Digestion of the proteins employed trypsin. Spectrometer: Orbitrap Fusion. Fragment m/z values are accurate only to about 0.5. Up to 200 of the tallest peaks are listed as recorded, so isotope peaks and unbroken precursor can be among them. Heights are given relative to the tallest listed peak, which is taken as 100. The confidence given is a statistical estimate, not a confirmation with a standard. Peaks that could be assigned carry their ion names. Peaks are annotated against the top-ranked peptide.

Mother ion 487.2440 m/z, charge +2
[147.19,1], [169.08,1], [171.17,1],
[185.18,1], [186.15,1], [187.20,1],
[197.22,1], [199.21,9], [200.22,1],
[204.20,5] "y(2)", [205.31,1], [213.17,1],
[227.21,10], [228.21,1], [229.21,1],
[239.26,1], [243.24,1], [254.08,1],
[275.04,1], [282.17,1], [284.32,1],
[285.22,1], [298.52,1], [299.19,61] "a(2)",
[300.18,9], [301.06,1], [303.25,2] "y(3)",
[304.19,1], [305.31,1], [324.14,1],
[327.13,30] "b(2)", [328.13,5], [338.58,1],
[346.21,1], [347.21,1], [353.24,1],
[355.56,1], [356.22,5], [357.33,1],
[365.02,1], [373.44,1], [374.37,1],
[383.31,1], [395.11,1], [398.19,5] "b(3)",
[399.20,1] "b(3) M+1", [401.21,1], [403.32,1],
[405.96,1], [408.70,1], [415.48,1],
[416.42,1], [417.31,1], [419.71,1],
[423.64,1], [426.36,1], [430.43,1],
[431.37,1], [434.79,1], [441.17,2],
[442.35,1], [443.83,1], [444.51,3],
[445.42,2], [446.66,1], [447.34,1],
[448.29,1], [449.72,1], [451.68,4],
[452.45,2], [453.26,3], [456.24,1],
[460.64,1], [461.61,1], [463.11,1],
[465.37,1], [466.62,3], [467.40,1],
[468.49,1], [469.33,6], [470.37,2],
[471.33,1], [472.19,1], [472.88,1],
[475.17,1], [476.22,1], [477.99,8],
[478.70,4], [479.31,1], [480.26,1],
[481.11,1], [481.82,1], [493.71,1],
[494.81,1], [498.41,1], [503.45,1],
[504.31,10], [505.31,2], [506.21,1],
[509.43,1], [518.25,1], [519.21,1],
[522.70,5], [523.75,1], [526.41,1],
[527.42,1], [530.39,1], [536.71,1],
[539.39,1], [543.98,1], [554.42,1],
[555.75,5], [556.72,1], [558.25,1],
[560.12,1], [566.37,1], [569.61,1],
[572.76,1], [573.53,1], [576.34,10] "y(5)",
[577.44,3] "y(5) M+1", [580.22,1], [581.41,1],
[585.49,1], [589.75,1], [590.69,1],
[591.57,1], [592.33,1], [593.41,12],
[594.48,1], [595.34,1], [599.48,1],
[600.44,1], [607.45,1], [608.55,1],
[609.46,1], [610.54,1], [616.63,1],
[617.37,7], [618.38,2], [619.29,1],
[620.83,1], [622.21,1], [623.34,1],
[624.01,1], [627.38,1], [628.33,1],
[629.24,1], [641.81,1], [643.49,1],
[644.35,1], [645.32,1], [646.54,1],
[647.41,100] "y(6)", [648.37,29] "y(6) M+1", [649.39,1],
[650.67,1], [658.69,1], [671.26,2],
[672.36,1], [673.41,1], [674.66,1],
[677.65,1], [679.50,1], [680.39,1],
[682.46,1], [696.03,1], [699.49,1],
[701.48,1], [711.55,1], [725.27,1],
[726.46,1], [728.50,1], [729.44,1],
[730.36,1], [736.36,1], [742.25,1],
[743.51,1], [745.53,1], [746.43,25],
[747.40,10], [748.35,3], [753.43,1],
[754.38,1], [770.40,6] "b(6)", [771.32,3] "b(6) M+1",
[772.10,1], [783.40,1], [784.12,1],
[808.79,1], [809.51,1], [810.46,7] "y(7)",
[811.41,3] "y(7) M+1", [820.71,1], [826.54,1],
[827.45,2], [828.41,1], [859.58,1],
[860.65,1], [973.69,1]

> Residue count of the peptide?
8 residues long.

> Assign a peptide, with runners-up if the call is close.
YYAC[+57.0215]IVGK
Chance of being right: 0.99

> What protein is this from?
FprA family A-type flavoprotein (B2M23_13885, A0AAC9QVL5), residues 194 to 201 (other genes whose proteins hold it: 2).